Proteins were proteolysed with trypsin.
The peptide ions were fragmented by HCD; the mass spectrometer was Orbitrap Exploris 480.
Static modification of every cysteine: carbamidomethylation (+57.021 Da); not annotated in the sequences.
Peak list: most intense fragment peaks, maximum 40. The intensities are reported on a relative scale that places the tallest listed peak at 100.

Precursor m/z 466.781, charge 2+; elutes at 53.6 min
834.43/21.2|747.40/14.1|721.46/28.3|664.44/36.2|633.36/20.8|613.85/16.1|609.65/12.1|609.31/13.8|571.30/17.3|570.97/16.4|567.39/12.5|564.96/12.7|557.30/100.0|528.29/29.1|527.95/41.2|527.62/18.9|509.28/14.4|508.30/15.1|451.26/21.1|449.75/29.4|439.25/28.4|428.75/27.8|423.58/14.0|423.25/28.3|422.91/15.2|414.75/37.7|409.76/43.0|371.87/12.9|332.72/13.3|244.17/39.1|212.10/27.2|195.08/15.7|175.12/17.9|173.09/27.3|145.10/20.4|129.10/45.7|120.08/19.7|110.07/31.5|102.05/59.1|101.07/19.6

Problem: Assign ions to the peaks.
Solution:
244.17 y2
567.39 y5
664.44 y6
332.72 y6²⁺
721.46 y7
409.76 y8²⁺
212.10 b2
129.10 y1-H2O
195.08 b2-NH3

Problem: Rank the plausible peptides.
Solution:
  NPGPPILPK 99%

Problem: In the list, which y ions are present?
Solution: y2, y5, y6, y7 and y8.